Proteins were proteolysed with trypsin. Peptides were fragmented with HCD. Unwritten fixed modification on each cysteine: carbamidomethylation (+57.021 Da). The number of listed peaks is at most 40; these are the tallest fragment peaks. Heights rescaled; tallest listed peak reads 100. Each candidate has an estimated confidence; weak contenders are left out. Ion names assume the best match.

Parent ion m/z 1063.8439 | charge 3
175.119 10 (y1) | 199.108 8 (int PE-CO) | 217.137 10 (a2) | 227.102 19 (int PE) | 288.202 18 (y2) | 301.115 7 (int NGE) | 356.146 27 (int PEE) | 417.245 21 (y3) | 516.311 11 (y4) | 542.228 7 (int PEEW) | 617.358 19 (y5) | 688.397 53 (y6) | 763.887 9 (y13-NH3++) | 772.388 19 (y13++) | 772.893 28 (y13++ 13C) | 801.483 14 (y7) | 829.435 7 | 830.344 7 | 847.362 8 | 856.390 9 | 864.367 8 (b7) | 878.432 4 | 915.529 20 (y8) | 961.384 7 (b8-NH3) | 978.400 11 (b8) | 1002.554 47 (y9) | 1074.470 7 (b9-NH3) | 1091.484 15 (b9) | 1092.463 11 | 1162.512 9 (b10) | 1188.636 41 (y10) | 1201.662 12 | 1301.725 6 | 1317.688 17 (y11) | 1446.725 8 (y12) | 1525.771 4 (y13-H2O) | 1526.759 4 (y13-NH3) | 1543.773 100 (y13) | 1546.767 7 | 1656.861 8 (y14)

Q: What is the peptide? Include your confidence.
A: MINDDFQNLAANGELPEEWSNIATVELR
Conf.: secure

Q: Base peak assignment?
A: At m/z 1543.773: y13, corresponding to the last 13 residues (PEEWSNIATVELR), charge 1+.

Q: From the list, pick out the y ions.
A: y1, y2, y3, y4, y5, y6, y7, y8, y9, y10, y11, y12, y13 and y14.

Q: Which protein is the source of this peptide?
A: Uncharacterized protein (Bd0874, Q6MPI0, Bdellovibrio bacteriovorus), residues 117 to 144.